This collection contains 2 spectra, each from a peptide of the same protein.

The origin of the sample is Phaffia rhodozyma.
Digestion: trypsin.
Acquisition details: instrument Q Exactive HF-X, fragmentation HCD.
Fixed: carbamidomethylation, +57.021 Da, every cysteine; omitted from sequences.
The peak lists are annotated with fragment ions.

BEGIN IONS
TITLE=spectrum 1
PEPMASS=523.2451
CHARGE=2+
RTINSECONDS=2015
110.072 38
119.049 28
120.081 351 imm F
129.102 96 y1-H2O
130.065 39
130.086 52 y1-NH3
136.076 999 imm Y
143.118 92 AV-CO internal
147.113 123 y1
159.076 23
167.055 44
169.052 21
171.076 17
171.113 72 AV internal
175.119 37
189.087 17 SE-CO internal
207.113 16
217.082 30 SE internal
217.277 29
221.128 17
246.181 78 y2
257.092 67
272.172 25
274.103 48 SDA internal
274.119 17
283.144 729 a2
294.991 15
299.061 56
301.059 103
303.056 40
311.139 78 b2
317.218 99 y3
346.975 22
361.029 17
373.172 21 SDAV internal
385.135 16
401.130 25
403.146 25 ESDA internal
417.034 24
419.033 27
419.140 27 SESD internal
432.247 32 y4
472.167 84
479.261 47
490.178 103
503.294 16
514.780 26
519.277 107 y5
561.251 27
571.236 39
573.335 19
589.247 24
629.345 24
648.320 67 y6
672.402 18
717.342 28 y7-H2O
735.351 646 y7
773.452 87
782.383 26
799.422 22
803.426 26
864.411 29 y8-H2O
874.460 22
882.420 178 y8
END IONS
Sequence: YFSESDAVK
Confidence in the match: 99%

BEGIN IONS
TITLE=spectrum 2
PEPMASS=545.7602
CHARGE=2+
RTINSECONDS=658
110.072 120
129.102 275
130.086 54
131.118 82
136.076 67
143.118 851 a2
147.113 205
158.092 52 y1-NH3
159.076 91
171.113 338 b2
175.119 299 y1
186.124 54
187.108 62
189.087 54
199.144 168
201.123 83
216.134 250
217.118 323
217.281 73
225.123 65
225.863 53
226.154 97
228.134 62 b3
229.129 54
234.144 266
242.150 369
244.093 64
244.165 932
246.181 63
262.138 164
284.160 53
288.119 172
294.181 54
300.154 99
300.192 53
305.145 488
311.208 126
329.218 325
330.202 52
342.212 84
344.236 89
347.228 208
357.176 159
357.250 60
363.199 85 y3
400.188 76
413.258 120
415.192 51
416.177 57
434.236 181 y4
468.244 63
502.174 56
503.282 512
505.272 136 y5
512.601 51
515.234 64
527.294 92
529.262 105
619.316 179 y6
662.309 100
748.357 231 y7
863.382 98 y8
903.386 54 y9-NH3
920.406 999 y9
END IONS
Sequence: AVGDENAATSR
Confidence in the match: 99%

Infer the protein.
Inosine-5'-monophosphate dehydrogenase (A0A0F7SXB9).

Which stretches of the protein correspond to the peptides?
AVGDENAATSR (438-448), YFSESDAVK (449-457).

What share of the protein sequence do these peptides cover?
4% (20 of 534 residues).